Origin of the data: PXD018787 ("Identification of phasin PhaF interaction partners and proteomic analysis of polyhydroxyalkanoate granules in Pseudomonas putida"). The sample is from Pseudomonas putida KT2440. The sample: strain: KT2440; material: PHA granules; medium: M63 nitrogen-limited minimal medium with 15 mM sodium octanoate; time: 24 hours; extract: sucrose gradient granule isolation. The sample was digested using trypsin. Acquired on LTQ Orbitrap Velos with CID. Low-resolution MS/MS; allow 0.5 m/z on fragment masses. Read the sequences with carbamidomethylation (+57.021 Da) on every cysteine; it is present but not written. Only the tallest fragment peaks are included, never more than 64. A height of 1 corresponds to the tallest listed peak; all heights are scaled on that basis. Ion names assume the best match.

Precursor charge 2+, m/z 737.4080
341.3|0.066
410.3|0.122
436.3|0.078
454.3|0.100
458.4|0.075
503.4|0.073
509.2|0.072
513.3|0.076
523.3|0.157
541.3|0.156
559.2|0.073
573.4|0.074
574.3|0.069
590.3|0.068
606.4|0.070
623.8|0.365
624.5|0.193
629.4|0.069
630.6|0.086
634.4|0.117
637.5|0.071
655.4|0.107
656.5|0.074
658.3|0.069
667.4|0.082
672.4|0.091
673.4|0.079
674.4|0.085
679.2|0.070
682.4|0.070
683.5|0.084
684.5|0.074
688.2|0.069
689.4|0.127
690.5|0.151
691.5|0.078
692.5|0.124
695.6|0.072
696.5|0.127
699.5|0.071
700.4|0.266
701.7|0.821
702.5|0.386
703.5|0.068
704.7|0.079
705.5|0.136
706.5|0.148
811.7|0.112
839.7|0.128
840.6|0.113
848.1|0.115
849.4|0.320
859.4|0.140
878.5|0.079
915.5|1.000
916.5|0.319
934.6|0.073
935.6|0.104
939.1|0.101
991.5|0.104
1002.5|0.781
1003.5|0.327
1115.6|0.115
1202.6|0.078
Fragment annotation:
| m/z | ion |
|---|---|
| 915.5 | y9 |
| 1002.5 | y10 |
| 1003.5 | y10 isotope |
| 916.5 | y9 isotope |
| 541.3 | b6-H2O |
| 705.5 | y7 |
| 634.4 | y6 |
| 1115.6 | y11 |
| 454.3 | b5-H2O |
| 1202.6 | y12 |
| 458.4 | y9^2 |
| 559.2 | b6 |
| 658.3 | y13^2 |
| 341.3 | b4-H2O |
First choice: GTLSLSPIASEGTLK
Posterior probability: 99%
Modified residues: none
Molecular formula: C64H112N16O23
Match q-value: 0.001
Source protein: DUF748 domain-containing protein (PP_4704, Q88DW4)
Residues the ladder does not order: G1-T2, P7-I8, S10-K15